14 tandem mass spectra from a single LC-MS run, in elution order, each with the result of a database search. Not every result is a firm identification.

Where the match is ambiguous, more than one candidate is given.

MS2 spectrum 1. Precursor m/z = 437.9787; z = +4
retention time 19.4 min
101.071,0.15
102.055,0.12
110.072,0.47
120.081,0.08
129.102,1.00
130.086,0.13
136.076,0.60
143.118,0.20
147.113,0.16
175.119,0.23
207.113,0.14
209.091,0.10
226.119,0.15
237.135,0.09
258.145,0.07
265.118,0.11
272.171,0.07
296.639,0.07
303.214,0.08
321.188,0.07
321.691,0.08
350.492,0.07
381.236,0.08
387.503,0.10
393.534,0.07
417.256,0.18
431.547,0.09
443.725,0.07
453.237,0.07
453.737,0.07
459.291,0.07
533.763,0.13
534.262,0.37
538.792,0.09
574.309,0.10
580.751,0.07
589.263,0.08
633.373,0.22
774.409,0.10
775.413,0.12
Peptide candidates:
#1 KEVHDSESHQLALQK	very likely
Mass error: +0.2 ppm
Intensity explained: 39%
Protein: Serine/threonine-protein kinase MRCK beta (CDC42BPB, Q9Y5S2)
What each peak is: imm. Q at 101.071, imm. E at 102.055, imm. H at 110.072, y1-H2O at 129.102, y1-NH3 at 130.086, y1 at 147.113, b2 at 258.145, b5-NH3++ at 296.639, b9+++ at 350.492, y4 at 459.291, b10-NH3++ at 580.751, b10++ at 589.263

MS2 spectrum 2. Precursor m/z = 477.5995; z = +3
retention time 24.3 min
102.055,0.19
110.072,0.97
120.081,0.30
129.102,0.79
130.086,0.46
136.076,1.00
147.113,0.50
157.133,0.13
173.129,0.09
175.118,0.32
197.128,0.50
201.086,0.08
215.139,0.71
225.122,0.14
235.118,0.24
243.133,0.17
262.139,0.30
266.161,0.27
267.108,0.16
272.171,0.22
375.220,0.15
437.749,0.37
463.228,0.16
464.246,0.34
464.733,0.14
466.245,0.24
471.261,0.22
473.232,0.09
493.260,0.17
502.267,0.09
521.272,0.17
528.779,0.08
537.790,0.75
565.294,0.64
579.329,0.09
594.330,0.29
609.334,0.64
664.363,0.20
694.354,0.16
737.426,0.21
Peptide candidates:
#1 ELIAEHKPHIDK via the M+1 peak	very likely
Intensity explained: 64%
What each peak is: a1 at 102.055, imm. H at 110.072, y1-H2O at 129.102, y1-NH3 at 130.086, y1 at 147.113, int(AE) at 201.086, a2 at 215.139, b2-H2O at 225.122, int(PH) at 235.118, b2 at 243.133, y2 at 262.139, int(HK) at 266.161, int(EH) at 267.108, y3 at 375.220, y7++ at 437.749, int(PHID) at 463.228, parent-H2O+++ at 471.261, y8-H2O++ at 493.260, y8++ at 502.267, y9-H2O++ at 528.779, y9++ at 537.790, y10++ at 594.330, y5 at 609.334, y6 at 737.426

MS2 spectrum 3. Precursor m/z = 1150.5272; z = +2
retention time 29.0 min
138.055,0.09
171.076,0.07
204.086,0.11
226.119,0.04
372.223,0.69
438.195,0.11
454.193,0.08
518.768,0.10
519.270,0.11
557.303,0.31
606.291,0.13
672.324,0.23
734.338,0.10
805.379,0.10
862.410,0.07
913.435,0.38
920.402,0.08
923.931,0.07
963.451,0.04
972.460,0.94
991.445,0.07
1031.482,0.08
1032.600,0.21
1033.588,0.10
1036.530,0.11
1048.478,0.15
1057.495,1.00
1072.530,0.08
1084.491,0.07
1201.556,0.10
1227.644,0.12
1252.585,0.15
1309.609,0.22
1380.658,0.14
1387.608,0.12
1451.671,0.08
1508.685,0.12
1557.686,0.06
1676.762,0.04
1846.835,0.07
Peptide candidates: unassigned

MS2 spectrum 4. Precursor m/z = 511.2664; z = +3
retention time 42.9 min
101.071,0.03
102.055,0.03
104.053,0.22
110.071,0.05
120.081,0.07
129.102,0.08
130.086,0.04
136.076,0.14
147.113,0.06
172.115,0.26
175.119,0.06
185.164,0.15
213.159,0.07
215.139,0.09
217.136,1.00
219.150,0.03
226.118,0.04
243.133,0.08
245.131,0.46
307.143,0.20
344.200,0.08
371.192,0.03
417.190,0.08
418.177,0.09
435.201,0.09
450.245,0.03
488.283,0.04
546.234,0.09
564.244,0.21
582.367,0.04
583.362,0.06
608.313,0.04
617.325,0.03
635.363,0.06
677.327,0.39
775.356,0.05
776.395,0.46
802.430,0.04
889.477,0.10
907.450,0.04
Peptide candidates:
#1 QEVLEKQIEC[Carbamidomethyl]QK	very likely
Mass error: +4.0 ppm
Intensity explained: 23%
Protein: RNA-binding protein 27 (RBM27, Q9P2N5)
What each peak is: a1 at 101.071, imm. E at 102.055, y1-H2O at 129.102, y1-NH3 at 130.086, y1 at 147.113, y3-H2O at 417.190, y3-NH3 at 418.177, y3 at 435.201, y4-H2O at 546.234, y4 at 564.244, y5 at 677.327

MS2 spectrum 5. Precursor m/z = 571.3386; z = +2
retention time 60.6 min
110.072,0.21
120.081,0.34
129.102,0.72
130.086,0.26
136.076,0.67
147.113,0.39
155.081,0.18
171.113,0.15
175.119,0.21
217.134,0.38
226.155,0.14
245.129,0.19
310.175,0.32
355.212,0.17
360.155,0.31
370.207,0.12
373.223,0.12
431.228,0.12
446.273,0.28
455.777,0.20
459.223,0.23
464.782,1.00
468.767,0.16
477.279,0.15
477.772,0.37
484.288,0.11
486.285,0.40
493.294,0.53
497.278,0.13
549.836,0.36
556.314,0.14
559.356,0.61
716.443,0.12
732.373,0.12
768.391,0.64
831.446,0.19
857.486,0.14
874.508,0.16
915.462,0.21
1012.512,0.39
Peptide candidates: no reliable match
A peptide near this m/z would explain some peaks: KPFPDFVYK/2 at m/z 570.81, with y1 at 147.113, b2 at 226.155, y2 at 310.175, b3 at 373.223, y4 at 556.314, b6 at 732.373, y6 at 768.391, y7 at 915.462, y8 at 1012.512

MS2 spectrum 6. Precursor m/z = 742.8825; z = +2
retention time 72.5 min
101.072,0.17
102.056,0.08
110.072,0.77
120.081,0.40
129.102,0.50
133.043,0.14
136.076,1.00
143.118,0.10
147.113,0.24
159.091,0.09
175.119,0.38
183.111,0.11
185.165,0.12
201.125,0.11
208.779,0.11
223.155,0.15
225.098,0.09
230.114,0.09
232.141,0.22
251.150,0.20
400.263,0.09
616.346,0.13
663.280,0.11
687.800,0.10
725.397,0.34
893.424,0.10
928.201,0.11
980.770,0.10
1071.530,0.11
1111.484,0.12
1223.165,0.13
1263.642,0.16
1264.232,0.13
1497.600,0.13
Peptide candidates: unidentified

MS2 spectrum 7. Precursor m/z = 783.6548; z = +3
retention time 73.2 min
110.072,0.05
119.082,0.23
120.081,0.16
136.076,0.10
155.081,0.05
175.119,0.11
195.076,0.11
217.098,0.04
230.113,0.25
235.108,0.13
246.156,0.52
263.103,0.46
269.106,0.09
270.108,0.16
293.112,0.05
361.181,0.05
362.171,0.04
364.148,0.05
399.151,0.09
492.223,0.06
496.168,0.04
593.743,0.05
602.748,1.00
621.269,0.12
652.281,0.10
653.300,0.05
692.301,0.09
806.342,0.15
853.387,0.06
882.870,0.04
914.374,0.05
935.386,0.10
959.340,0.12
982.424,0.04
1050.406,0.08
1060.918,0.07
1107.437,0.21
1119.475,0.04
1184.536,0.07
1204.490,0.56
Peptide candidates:
#1 TQYEAM[Oxidation]ASSNMHEAEEWYR	toss-up
#2 TQYEAMASSNM[Oxidation]HEAEEWYR	toss-up
The doubt is over which residue is modified.
Protein: Glial fibrillary acidic protein (GFAP, P14136)
What each peak is (top candidate): imm. H at 110.072, imm. Y at 136.076, y1 at 175.119, b2 at 230.113, y4 at 653.300, y6 at 853.387, y15++ at 914.374, y7 at 982.424, y8 at 1119.475
Probably co-isolated: FDVPGDENAEMDAR/2 at m/z 783.33, with y2 at 246.156, b2 at 263.103, y3 at 361.181, b3 at 362.171, y4 at 492.223, y5 at 621.269, y6 at 692.301, y7 at 806.342, y8 at 935.386, y10 at 1107.437, y11 at 1204.490

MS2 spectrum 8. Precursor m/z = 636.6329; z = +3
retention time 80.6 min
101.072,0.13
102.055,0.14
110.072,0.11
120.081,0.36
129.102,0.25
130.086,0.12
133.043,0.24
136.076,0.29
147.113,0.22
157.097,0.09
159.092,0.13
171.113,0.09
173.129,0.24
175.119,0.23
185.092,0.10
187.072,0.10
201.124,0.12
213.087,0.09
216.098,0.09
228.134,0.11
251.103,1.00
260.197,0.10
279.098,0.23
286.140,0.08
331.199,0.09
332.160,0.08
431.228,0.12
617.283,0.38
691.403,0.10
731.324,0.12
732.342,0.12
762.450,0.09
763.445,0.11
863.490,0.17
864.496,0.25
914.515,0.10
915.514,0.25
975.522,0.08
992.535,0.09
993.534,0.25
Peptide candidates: not identified

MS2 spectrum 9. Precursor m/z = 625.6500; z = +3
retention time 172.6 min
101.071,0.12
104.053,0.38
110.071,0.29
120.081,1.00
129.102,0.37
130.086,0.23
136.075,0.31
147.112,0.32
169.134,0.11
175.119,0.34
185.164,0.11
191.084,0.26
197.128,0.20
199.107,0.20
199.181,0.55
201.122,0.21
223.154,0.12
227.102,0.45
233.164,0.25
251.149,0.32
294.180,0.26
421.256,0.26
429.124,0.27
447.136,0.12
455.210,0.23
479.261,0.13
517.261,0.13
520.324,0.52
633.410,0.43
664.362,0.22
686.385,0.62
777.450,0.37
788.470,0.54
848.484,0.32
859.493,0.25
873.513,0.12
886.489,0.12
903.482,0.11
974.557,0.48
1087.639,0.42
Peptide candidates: unassigned
A peptide near this m/z would explain some peaks: HIVAVLPEIDPVLFQGK/3 at m/z 625.70, with y1 at 147.112, b2 at 251.149, b4 at 421.256, y4 at 479.261, b5 at 520.324, b6 at 633.410, y7 at 788.470

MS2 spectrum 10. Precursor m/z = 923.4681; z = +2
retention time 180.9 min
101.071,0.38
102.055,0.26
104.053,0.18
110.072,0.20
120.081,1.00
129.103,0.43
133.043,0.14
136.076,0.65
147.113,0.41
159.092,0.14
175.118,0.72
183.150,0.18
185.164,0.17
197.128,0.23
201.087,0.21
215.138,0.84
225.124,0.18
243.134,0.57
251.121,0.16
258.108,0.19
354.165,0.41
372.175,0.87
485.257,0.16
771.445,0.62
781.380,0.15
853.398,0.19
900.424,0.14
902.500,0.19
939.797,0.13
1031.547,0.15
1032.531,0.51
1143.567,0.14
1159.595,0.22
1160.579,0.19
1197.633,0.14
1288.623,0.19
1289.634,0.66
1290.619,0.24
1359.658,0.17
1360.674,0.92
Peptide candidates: unidentified

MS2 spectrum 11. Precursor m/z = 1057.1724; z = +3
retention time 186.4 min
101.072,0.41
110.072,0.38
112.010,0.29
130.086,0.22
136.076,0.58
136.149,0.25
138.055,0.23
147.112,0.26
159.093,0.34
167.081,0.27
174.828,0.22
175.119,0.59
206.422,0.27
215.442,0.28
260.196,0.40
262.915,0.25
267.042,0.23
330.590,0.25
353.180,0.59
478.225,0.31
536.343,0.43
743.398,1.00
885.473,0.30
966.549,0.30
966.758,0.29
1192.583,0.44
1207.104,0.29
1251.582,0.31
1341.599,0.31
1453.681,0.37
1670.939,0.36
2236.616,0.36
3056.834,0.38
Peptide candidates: not identified

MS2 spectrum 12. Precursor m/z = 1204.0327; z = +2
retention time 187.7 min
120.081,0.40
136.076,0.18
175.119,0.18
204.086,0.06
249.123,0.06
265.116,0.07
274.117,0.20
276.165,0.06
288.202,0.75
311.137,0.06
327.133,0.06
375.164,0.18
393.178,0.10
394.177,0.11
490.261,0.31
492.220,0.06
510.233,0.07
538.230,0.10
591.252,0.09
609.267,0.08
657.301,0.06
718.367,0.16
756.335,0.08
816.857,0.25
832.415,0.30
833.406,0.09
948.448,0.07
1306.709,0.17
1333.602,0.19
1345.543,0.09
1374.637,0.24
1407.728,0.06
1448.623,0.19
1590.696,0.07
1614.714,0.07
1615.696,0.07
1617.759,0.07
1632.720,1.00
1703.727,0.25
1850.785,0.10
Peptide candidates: not identified

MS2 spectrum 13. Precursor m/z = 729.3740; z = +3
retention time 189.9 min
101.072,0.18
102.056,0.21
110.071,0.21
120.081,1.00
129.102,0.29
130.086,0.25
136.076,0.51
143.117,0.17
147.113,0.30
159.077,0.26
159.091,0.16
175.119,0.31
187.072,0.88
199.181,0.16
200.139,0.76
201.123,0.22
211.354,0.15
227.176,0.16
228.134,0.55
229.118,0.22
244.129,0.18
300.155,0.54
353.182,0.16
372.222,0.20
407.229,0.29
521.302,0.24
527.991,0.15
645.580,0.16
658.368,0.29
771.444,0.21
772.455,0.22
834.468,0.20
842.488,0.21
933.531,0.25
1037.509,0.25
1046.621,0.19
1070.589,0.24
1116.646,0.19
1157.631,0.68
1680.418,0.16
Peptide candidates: not identified

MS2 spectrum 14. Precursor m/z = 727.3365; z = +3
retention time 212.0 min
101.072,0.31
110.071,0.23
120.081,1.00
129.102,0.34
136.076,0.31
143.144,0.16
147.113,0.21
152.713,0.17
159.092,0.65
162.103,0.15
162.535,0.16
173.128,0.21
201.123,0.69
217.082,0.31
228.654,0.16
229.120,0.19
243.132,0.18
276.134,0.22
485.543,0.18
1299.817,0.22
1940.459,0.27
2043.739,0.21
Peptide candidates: no reliable match

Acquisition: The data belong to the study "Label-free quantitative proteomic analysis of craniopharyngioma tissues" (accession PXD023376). Species of origin: Homo sapiens. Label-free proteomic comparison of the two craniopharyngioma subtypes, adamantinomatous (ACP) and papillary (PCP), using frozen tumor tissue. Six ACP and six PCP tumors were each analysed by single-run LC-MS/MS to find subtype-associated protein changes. Sample conditions: material: tumor tissue; clinical group: adamantinomatous craniopharyngioma. Protease: trypsin. The instrument in this experiment was Q Exactive Plus; ions were fragmented by HCD.